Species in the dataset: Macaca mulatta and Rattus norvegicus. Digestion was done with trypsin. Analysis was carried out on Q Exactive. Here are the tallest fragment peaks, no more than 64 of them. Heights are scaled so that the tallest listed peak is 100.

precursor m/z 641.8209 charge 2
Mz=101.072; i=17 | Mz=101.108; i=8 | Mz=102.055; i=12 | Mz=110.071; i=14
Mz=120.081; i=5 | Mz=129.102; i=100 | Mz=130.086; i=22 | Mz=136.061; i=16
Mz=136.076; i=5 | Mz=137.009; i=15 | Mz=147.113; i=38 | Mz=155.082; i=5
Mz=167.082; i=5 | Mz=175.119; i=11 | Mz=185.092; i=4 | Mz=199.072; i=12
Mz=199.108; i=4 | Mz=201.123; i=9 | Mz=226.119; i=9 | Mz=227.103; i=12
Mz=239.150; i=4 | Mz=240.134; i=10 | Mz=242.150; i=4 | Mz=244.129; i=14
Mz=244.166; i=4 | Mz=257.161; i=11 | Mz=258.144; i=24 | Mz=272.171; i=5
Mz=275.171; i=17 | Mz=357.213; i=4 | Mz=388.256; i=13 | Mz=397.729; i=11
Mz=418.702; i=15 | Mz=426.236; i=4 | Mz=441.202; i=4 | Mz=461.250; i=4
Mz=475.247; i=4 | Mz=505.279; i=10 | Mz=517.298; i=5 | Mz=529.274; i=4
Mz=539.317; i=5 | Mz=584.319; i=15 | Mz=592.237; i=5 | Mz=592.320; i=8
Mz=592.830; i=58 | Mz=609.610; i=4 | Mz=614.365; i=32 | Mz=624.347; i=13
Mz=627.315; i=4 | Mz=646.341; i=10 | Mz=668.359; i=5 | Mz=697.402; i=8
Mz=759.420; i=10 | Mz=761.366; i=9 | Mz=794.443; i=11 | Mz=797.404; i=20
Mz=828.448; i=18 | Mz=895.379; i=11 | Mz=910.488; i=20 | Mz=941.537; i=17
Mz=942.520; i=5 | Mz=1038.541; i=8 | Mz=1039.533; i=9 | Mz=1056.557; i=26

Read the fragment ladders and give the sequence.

The uncharged mass of the precursor at m/z 641.8209 (2+) is 1281.627 Da.

The y-ion series, read from the C-terminus, with a start of 19.018 (water plus a proton):
y1 147.113: +128.095 = K
y2 275.171: +128.058 = Q
y3 388.256: +113.085 = L/I
y4 517.298: +129.042 = E
y5 646.341: +129.043 = E
y6 759.420: +113.079 = L/I
Step from the final y ion to the whole peptide (MH+): 523.21 = a gap that this step does not resolve

Start at 1.007 (a proton) and follow the b series from the N-terminus:
b2 244.129: +243.122 = tentatively D + K, or R + S, order unknown
b3 357.213: +113.084 = L/I
b 895.379: +538.166 = a gap that this step does not resolve
From the last b ion to the whole peptide (MH+ - H2O): 369.24 = a gap that this step does not resolve

The complement of y 759.420 lies 167.01 from b 357.213: S(+79.97)

That gives <243.122>LS(ph)LEELQK; these steps do not settle the rest. Each L may be isoleucine.

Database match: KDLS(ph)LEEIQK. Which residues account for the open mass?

The gap of 243.122 is KD, calculated 243.122.
Calculated mass 1281.622 Da; observed 1281.627 Da.

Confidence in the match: almost certain
Fragment annotation:
m/z 147.113: y1
m/z 275.171: y2
m/z 388.256: y3
m/z 517.298: y4
m/z 646.341: y5
m/z 759.420: y6
m/z 244.129: b2
m/z 357.213: b3
m/z 895.379: b7
m/z 129.102: y1-H2O
m/z 130.086: y1-NH3
m/z 257.161: y2-H2O
m/z 258.144: y2-NH3
m/z 828.448: y7-H3PO4
m/z 941.537: y8-H3PO4
m/z 1056.557: y9-H3PO4
m/z 226.119: b2-H2O
m/z 227.103: b2-NH3
m/z 426.236: b4-H3PO4
m/z 539.317: b5-H3PO4
m/z 668.359: b6-H3PO4
m/z 797.404: b7-H3PO4
m/z 910.488: b8-H3PO4
m/z 1038.541: b9-H3PO4
m/z 101.108: a1
m/z 592.830: precursor-H3PO4++
m/z 242.150: internal IQ
m/z 101.072: immonium Q
m/z 102.055: immonium E